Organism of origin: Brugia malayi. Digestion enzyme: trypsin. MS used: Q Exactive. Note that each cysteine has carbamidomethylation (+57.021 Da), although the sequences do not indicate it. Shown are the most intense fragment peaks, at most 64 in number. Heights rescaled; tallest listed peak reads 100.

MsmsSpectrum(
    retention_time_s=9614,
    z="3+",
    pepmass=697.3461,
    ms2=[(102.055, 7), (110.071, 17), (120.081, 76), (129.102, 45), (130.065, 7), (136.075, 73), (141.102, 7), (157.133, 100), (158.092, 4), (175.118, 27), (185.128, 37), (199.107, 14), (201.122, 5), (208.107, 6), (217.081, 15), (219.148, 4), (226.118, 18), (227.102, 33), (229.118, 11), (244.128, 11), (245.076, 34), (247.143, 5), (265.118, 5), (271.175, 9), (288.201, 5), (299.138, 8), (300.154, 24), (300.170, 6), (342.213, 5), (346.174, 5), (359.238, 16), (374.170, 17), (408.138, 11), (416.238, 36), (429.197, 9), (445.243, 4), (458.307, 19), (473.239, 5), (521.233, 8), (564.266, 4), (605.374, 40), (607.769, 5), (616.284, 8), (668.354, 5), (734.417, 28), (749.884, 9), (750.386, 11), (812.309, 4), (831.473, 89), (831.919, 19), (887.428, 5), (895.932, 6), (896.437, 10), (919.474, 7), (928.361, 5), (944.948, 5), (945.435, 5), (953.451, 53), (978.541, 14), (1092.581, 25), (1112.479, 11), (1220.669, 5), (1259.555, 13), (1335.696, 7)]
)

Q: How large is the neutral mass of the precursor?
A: Mass (neutral) 2089.016 Da, computed as (m/z − 1.00728) × 3.

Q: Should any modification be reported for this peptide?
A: No modification to report.

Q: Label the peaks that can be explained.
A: 175.118 (y1); 288.201 (y2); 359.238 (y3); 458.307 (y4); 605.374 (y5); 734.417 (y6); 831.473 (y7); 416.238 (y7(2+)); 978.541 (y8); 1092.581 (y9); 1220.669 (y10); 1335.696 (y11); 668.354 (y11(2+)); 749.884 (y12(2+)); 895.932 (y14(2+)); 953.451 (y15(2+)); 185.128 (b2); 300.154 (b3); 429.197 (b4); 1112.479 (b9); 1259.555 (b10); 158.092 (y1-NH3); 271.175 (y2-NH3); 342.213 (y3-NH3); 887.428 (y14-NH3(2+)); 157.133 (a2); 199.107 (int(PE-CO)); 201.122 (int(LD-CO)); 217.081 (int(DE-CO)); 219.148 (int(FV-CO)); 227.102 (int(PE)); 229.118 (int(LD)); 244.128 (int(DK)); 245.076 (int(DE)); 247.143 (int(FV)); 374.170 (int(FPE)); 408.138 (int(DEY)); 473.239 (int(PEFV)); 521.233 (int(YDKN)); 102.055 (immonium E); 120.081 (immonium F); 136.075 (immonium Y); 750.386 (y12(2+) 13C); 896.437 (y14(2+) 13C)

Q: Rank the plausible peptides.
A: ALDEYYDKNFPEFVALR
Posterior probability: 0.99

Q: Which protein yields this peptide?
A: H(+)-transporting two-sector ATPase (bma-vha-13, A0A0J9XZN0), residues 458 to 474.

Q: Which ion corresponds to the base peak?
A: That's a2 at m/z 157.133, in other words the first 2 residues (AL), charge 1+, minus CO.